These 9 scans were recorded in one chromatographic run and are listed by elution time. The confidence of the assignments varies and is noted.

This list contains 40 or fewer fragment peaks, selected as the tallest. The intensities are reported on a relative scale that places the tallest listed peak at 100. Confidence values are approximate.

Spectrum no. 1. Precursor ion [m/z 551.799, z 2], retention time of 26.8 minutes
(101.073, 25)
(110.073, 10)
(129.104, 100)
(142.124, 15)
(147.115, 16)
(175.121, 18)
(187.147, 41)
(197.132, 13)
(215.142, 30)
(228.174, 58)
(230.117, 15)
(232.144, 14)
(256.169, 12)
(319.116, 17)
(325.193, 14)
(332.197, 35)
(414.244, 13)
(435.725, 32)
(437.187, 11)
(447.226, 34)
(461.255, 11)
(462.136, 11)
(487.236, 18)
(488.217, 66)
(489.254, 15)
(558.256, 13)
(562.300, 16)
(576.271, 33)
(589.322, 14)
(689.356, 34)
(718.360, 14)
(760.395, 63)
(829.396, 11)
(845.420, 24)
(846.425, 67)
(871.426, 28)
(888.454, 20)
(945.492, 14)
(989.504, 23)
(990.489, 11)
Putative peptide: KDVENELQK
Confidence in the match: 0.30
Runners-up: DGKLTTDGPAK (0.05); anything else (0.65)
More than one sequence is compatible with the scan.
Fragment matches for the first candidate:
(101.073, 25) [unassigned]
(110.073, 10) [unassigned]
(129.104, 100) [unassigned]
(142.124, 15) [unassigned]
(147.115, 16) [y1]
(175.121, 18) [unassigned]
(187.147, 41) [unassigned]
(197.132, 13) [unassigned]
(215.142, 30) [unassigned]
(228.174, 58) [unassigned]
(230.117, 15) [unassigned]
(232.144, 14) [unassigned]
(256.169, 12) [unassigned]
(319.116, 17) [unassigned]
(325.193, 14) [b3-H2O]
(332.197, 35) [unassigned]
(414.244, 13) [unassigned]
(435.725, 32) [unassigned]
(437.187, 11) [unassigned]
(447.226, 34) [unassigned]
(461.255, 11) [unassigned]
(462.136, 11) [unassigned]
(487.236, 18) [unassigned]
(488.217, 66) [unassigned]
(489.254, 15) [unassigned]
(558.256, 13) [unassigned]
(562.300, 16) [unassigned]
(576.271, 33) [unassigned]
(589.322, 14) [unassigned]
(689.356, 34) [unassigned]
(718.360, 14) [unassigned]
(760.395, 63) [y6]
(829.396, 11) [unassigned]
(845.420, 24) [unassigned]
(846.425, 67) [unassigned]
(871.426, 28) [unassigned]
(888.454, 20) [unassigned]
(945.492, 14) [unassigned]
(989.504, 23) [unassigned]
(990.489, 11) [unassigned]

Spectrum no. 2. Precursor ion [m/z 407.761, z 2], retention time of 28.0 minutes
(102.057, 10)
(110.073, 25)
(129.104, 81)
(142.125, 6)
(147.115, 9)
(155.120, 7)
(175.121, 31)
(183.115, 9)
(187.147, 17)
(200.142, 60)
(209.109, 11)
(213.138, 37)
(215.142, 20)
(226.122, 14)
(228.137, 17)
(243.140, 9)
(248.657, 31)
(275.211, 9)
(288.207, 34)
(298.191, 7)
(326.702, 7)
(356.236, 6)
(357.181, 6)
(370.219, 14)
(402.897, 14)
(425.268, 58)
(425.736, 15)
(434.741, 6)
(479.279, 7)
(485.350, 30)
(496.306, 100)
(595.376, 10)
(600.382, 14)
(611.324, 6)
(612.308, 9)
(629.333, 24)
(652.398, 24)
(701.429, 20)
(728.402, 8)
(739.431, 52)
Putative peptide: LTDPIKK
Confidence in the match: 0.85
Runners-up: anything else (0.15)
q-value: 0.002
Stretches of unproven order: P4-I5
Fragment matches:
(102.057, 10) [unassigned]
(110.073, 25) [unassigned]
(129.104, 81) [y1-H2O]
(142.125, 6) [unassigned]
(147.115, 9) [y1]
(155.120, 7) [unassigned]
(175.121, 31) [unassigned]
(183.115, 9) [unassigned]
(187.147, 17) [a2]
(200.142, 60) [unassigned]
(209.109, 11) [unassigned]
(213.138, 37) [unassigned]
(215.142, 20) [b2]
(226.122, 14) [unassigned]
(228.137, 17) [unassigned]
(243.140, 9) [unassigned]
(248.657, 31) [unassigned]
(275.211, 9) [y2]
(288.207, 34) [unassigned]
(298.191, 7) [unassigned]
(326.702, 7) [unassigned]
(356.236, 6) [unassigned]
(357.181, 6) [unassigned]
(370.219, 14) [unassigned]
(402.897, 14) [unassigned]
(425.268, 58) [unassigned]
(425.736, 15) [unassigned]
(434.741, 6) [unassigned]
(479.279, 7) [unassigned]
(485.350, 30) [y4]
(496.306, 100) [unassigned]
(595.376, 10) [unassigned]
(600.382, 14) [y5]
(611.324, 6) [unassigned]
(612.308, 9) [unassigned]
(629.333, 24) [unassigned]
(652.398, 24) [unassigned]
(701.429, 20) [y6]
(728.402, 8) [unassigned]
(739.431, 52) [unassigned]
Likely co-fragmented peptide: KNIESGVAHIR/3 at m/z 408.57, with y1 (175.121), y2 (288.207), b3 (356.236), y3 (425.268), y4 (496.306), y5 (595.376), b6 (629.333), y6 (652.398), b7 (728.402), y7 (739.431)

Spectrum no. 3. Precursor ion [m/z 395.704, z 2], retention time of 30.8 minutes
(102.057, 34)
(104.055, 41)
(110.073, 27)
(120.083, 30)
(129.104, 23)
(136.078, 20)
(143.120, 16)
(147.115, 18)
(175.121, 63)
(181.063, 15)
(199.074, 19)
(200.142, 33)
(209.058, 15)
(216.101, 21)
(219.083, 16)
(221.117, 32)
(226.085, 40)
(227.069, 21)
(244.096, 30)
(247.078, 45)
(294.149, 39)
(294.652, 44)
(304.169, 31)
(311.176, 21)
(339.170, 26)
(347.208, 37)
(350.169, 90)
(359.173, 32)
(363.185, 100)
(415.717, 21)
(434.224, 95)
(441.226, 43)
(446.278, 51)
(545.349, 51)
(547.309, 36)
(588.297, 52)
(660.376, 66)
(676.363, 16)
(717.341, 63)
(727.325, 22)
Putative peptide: ENLAGMR
Confidence in the match: 0.85
Runners-up: anything else (0.15)
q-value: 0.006
Stretches of unproven order: E1-N2, G5-M6
Fragment matches:
(102.057, 34) [a1]
(104.055, 41) [imm M]
(110.073, 27) [unassigned]
(120.083, 30) [unassigned]
(129.104, 23) [unassigned]
(136.078, 20) [unassigned]
(143.120, 16) [unassigned]
(147.115, 18) [unassigned]
(175.121, 63) [y1]
(181.063, 15) [unassigned]
(199.074, 19) [unassigned]
(200.142, 33) [unassigned]
(209.058, 15) [unassigned]
(216.101, 21) [a2]
(219.083, 16) [unassigned]
(221.117, 32) [unassigned]
(226.085, 40) [b2-H2O]
(227.069, 21) [b2-NH3]
(244.096, 30) [b2]
(247.078, 45) [unassigned]
(294.149, 39) [unassigned]
(294.652, 44) [unassigned]
(304.169, 31) [unassigned]
(311.176, 21) [unassigned]
(339.170, 26) [b3-H2O]
(347.208, 37) [unassigned]
(350.169, 90) [unassigned]
(359.173, 32) [unassigned]
(363.185, 100) [y3]
(415.717, 21) [unassigned]
(434.224, 95) [y4]
(441.226, 43) [unassigned]
(446.278, 51) [unassigned]
(545.349, 51) [unassigned]
(547.309, 36) [y5]
(588.297, 52) [unassigned]
(660.376, 66) [unassigned]
(676.363, 16) [unassigned]
(717.341, 63) [unassigned]
(727.325, 22) [unassigned]

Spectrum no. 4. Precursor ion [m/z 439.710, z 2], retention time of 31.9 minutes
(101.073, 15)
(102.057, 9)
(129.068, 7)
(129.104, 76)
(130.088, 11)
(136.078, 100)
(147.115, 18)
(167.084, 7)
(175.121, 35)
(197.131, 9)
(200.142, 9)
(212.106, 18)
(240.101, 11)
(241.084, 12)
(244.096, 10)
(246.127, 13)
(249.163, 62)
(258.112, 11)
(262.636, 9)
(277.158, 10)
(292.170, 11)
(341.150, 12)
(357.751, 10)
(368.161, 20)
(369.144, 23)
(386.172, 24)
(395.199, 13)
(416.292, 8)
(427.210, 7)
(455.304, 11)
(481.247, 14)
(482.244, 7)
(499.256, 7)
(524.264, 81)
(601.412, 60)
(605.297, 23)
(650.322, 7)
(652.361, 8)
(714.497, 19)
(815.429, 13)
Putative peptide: SWSEVDR
Confidence in the match: 0.25
Runners-up: anything else (0.75)
Fragment matches:
(101.073, 15) [unassigned]
(102.057, 9) [unassigned]
(129.068, 7) [unassigned]
(129.104, 76) [unassigned]
(130.088, 11) [unassigned]
(136.078, 100) [unassigned]
(147.115, 18) [unassigned]
(167.084, 7) [unassigned]
(175.121, 35) [y1]
(197.131, 9) [unassigned]
(200.142, 9) [unassigned]
(212.106, 18) [unassigned]
(240.101, 11) [unassigned]
(241.084, 12) [unassigned]
(244.096, 10) [unassigned]
(246.127, 13) [a2]
(249.163, 62) [unassigned]
(258.112, 11) [unassigned]
(262.636, 9) [unassigned]
(277.158, 10) [unassigned]
(292.170, 11) [unassigned]
(341.150, 12) [unassigned]
(357.751, 10) [unassigned]
(368.161, 20) [unassigned]
(369.144, 23) [unassigned]
(386.172, 24) [unassigned]
(395.199, 13) [unassigned]
(416.292, 8) [unassigned]
(427.210, 7) [unassigned]
(455.304, 11) [unassigned]
(481.247, 14) [unassigned]
(482.244, 7) [unassigned]
(499.256, 7) [unassigned]
(524.264, 81) [unassigned]
(601.412, 60) [unassigned]
(605.297, 23) [y5]
(650.322, 7) [unassigned]
(652.361, 8) [unassigned]
(714.497, 19) [unassigned]
(815.429, 13) [unassigned]

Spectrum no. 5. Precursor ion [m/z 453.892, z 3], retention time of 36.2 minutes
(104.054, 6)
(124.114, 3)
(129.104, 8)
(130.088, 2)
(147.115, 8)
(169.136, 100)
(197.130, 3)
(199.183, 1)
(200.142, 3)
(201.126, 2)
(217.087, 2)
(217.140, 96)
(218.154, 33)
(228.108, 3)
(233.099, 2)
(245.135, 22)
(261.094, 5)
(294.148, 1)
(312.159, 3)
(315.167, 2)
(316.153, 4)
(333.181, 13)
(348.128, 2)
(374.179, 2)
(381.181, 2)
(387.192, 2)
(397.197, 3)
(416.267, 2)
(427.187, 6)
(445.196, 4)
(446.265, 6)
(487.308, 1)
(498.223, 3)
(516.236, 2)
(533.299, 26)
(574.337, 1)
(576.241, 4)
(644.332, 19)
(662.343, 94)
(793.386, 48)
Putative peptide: unassigned

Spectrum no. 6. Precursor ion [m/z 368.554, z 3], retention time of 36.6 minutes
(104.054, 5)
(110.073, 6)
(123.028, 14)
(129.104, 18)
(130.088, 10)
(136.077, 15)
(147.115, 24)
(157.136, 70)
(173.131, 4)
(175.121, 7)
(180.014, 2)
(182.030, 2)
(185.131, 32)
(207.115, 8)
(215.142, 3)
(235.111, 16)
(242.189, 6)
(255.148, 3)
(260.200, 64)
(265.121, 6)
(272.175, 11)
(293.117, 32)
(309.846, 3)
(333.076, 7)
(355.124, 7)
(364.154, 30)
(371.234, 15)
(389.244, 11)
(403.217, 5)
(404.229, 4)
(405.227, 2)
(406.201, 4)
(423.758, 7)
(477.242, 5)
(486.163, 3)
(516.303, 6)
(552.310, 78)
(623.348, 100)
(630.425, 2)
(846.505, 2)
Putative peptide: no confident match

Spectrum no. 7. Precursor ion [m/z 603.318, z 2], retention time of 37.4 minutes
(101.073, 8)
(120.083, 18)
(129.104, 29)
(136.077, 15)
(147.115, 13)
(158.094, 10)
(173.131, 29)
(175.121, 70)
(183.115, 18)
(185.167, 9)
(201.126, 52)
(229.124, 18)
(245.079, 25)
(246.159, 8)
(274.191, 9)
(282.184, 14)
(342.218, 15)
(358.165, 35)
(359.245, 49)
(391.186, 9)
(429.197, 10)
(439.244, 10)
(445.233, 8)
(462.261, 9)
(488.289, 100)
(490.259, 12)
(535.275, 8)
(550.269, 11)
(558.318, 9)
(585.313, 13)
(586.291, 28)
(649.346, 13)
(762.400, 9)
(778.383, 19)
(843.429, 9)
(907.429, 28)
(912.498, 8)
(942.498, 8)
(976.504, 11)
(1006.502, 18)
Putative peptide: unknown

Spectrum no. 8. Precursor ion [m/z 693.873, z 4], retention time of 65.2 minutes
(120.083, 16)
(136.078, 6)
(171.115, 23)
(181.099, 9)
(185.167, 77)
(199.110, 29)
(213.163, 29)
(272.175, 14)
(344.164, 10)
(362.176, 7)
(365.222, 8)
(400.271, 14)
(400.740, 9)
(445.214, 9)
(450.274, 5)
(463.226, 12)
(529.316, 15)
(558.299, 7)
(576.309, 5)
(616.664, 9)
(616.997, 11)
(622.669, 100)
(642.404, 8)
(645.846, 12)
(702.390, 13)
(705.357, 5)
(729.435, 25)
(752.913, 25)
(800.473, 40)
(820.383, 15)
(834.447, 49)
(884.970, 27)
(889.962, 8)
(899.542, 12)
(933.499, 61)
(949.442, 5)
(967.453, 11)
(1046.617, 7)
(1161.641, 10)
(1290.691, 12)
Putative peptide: none found

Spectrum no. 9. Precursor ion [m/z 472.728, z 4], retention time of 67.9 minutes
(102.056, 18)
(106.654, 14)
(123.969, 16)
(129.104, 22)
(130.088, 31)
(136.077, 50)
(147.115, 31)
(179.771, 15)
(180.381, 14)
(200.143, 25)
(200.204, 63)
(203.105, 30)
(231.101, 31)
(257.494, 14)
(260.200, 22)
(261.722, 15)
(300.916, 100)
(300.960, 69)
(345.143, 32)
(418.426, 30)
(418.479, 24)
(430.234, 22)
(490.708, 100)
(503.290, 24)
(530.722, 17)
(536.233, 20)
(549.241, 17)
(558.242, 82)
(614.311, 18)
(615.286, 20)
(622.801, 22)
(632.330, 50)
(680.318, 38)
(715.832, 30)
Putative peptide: not identified

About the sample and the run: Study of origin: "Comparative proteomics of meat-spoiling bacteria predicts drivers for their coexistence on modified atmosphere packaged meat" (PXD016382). Digested with trypsin. Instrument used: Q Exactive HF-X. Fragmentation used: HCD.